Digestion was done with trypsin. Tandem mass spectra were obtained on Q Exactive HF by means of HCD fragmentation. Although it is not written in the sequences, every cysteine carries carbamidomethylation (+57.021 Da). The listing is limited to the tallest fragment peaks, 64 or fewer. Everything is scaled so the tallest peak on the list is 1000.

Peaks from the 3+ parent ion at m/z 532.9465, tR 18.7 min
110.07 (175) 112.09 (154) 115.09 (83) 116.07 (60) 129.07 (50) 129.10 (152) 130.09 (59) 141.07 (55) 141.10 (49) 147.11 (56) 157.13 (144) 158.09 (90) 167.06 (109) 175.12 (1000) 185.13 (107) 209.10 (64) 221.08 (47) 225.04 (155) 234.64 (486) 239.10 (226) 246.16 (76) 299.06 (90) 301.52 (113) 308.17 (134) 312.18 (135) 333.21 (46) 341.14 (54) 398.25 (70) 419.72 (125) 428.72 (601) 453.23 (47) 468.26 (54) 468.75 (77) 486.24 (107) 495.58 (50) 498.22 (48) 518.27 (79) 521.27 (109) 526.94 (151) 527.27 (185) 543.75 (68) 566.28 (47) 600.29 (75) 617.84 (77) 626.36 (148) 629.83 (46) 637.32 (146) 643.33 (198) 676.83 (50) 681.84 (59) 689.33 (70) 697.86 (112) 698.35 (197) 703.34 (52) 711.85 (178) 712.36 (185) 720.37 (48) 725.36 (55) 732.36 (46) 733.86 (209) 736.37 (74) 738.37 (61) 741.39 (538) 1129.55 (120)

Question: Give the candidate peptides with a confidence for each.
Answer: LAGRLDDTTADRHR (confident, 99%)

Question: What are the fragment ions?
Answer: y_1 (175.12) | y_2 (312.18) | y_3^2 (234.64) | y_7^2 (428.72) | y_8^2 (486.24) | y_9^2 (543.75) | y_10^2 (600.29) | b_2 (185.13) | b_4 (398.25) | b_6 (626.36) | b_7 (741.39) | b_11 (1129.55) | b_12^2 (643.33) | b_13^2 (711.85) | y_1-17 (158.09) | y_4-17 (566.28) | y_5-17 (637.32) | y_6-17 (738.37) | y_7-18^2 (419.72) | y_13-17^2 (733.86) | b_13-17^2 (703.34) | a_2 (157.13) | prec-18^3 (526.94) | prec-17^3 (527.27) | int. AG (129.07) | Imm-H (110.07) | Imm-R-17 (112.09) | b_13^2 isotope (712.36)

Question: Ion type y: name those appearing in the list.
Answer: y1, y2, y3, y7, y8, y9 and y10.

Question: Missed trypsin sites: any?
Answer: It contains 2, located after R4 and R12.

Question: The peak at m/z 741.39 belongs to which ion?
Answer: Peak at m/z 741.39, assigned b_7: the first 7 residues (LAGRLDD), charge 1+.

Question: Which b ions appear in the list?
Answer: b2, b4, b6, b7, b11, b12 and b13.